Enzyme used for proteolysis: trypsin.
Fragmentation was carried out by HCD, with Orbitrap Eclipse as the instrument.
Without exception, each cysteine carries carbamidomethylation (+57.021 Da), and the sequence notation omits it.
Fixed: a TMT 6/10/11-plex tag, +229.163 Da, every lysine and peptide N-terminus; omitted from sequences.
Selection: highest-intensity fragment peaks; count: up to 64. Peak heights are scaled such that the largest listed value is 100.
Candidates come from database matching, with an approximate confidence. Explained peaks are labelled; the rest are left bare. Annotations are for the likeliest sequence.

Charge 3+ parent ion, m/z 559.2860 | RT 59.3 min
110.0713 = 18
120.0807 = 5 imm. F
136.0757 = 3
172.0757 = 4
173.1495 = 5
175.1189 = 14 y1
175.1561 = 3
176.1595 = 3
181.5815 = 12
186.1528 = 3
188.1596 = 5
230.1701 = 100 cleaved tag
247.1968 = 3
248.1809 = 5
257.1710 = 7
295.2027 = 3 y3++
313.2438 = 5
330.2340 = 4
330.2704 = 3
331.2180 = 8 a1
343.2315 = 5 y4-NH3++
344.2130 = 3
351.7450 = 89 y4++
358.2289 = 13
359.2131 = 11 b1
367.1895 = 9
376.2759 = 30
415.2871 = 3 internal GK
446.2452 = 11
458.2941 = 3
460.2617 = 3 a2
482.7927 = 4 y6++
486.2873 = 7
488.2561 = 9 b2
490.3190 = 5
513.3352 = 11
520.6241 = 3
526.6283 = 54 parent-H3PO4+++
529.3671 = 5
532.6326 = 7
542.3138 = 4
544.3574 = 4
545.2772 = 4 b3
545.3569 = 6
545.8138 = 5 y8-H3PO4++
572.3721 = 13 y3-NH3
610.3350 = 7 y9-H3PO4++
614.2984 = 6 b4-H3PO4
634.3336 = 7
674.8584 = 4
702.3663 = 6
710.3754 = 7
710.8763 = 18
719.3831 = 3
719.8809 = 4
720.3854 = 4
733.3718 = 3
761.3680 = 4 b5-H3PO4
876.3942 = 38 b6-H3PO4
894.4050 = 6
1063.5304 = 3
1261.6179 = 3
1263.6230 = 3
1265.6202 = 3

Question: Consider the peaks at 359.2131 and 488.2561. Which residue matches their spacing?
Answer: Peak-to-peak difference 129.0430; matches glutamate (E), residue mass 129.0426.

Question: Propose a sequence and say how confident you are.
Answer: EEGS(+79.97)FDLGKR (99%)

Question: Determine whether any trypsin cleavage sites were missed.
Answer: The sequence shows 1: after K9.

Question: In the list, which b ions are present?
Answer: b1, b2 and b3.